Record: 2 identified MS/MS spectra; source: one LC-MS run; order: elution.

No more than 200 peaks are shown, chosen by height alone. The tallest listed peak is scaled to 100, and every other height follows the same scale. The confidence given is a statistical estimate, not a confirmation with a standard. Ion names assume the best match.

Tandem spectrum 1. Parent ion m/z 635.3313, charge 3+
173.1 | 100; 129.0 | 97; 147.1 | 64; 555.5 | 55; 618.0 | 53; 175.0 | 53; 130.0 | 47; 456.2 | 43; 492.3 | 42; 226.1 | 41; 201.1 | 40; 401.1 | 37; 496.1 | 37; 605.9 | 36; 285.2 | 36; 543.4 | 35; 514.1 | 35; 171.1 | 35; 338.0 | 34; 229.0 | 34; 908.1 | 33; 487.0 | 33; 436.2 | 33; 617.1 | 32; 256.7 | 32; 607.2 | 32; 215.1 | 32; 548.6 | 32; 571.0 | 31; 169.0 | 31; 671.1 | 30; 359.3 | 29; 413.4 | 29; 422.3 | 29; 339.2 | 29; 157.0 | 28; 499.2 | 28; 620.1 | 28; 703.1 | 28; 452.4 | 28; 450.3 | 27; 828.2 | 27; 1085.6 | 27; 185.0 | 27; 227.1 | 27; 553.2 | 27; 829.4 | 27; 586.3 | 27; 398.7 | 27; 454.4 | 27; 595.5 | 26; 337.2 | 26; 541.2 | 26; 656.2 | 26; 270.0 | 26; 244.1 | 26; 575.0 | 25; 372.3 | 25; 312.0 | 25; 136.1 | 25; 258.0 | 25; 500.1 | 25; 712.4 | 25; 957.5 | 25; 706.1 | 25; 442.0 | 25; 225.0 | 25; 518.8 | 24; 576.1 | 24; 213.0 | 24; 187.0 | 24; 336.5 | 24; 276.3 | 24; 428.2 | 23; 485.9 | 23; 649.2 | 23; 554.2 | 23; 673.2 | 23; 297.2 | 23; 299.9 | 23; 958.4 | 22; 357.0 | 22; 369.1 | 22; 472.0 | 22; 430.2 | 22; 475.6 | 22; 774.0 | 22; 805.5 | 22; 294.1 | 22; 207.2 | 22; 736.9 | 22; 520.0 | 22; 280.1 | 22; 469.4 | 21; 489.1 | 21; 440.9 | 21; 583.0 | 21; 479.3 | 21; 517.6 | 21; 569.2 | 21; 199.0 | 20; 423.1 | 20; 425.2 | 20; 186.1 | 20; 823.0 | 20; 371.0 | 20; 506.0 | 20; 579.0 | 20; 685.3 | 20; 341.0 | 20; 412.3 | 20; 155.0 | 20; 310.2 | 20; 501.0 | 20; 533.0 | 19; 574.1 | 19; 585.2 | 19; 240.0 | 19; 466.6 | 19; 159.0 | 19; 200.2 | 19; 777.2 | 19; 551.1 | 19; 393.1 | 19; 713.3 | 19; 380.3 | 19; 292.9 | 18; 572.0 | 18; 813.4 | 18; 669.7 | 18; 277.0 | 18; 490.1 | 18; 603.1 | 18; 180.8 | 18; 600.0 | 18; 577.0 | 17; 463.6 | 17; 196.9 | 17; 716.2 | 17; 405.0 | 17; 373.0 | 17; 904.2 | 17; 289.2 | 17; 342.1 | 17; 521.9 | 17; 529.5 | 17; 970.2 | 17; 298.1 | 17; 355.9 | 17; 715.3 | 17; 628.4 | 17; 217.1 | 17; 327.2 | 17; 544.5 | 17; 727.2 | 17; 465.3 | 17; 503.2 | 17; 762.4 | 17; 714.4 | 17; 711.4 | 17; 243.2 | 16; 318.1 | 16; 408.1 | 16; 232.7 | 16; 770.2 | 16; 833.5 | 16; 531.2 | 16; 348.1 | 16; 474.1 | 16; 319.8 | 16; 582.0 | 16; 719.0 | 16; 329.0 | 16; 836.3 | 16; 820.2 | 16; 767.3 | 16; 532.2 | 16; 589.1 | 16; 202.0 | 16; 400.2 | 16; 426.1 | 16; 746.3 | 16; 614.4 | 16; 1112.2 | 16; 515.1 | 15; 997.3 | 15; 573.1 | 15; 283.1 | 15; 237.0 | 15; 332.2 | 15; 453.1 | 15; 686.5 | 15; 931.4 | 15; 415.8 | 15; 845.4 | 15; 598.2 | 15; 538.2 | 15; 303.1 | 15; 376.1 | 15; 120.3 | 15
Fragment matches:
y1 +R 175.0
y3 +HG 369.1
y4 +S 456.2
y5 +L 569.2
y5++ 285.2
y6 +S 656.2
y10+++ 338.0
b2 +SL 201.1
b6 617.1
a2 173.1
Interpretation: SLTEGEM(ox)KKGLGSLSHGR isolated at M+1, probability 90%
Modified residues: oxidation on M7
Calculated mass: 1901.9629 Da
Observed mass: 1902.972 Da (M+1 peak)

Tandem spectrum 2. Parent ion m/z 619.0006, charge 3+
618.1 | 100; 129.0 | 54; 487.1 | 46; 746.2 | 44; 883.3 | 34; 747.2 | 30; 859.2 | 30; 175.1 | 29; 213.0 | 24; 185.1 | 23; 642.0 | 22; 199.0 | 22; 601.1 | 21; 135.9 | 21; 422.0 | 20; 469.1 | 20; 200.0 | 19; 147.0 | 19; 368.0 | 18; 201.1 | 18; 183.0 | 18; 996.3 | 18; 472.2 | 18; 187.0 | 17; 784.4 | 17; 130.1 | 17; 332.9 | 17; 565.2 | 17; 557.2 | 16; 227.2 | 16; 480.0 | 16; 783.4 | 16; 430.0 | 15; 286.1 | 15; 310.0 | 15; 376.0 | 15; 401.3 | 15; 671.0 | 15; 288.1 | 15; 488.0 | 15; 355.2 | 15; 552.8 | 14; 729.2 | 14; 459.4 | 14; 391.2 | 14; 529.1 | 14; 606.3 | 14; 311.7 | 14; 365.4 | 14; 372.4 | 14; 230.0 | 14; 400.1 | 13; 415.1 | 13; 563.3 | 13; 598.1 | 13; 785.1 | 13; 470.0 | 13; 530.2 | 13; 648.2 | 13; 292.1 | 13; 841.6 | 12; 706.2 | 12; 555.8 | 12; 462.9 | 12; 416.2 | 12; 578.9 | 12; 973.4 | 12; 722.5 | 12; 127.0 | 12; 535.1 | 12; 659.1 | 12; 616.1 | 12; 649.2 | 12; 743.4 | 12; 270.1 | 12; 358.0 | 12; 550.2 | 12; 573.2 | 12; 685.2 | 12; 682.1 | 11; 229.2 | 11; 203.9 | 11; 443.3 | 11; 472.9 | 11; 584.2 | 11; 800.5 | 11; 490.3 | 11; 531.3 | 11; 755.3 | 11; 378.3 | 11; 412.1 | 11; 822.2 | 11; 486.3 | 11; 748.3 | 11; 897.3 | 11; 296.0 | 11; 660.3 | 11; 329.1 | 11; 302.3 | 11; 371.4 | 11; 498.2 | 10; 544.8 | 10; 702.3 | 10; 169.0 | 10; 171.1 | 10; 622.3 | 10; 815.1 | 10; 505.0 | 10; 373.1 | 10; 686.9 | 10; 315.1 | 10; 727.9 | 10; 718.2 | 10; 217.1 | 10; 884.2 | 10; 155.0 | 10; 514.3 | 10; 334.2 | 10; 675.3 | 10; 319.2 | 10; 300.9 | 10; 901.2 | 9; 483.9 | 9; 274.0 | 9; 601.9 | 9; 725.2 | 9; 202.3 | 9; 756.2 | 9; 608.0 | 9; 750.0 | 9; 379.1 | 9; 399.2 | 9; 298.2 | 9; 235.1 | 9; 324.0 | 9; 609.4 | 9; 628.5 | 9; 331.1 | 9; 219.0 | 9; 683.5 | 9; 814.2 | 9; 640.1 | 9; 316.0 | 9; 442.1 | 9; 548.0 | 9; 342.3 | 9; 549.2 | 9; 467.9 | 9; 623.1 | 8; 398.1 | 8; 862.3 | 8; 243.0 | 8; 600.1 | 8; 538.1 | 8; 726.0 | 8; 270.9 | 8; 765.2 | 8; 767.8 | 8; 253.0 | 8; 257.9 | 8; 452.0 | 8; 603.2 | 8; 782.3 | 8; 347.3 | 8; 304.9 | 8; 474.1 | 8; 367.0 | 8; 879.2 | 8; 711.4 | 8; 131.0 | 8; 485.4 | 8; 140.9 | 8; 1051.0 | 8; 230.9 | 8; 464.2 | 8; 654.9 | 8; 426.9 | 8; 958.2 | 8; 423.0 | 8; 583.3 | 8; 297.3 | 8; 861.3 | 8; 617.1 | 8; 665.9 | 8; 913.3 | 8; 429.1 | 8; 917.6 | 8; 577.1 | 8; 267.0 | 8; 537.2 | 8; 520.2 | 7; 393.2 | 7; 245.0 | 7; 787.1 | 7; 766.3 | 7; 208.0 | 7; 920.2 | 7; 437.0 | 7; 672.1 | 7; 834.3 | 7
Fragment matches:
y1 +K 147.0
y3 +AI 331.1
y5 +AQ 530.2
y7 +SE 746.2
y8 +I 859.2
y9++ +L 487.1
b2 +YK 292.1
b4 +EE 550.2
b7 +YAV 883.3
b8 +L 996.3
y1-H2O 129.0
imm(Y) 135.9
b7 isotope 884.2
Interpretation: YKEEYAVLISEAQAIK, probability 90%
Modified residues: none
Calculated mass: 1853.9775 Da
Observed mass: 1853.980 Da

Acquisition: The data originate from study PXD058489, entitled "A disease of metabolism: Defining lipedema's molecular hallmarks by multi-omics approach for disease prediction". The sample was prepared from Homo sapiens. Experimental condition: run type: fraction series; material: subcutaneous adipose tissue; fraction: gel slice 1. Proteins were subjected to digestion with trypsin. Instrument for these spectra: Orbitrap Fusion Lumos. MS2 resolution: low (0.5 m/z tolerance).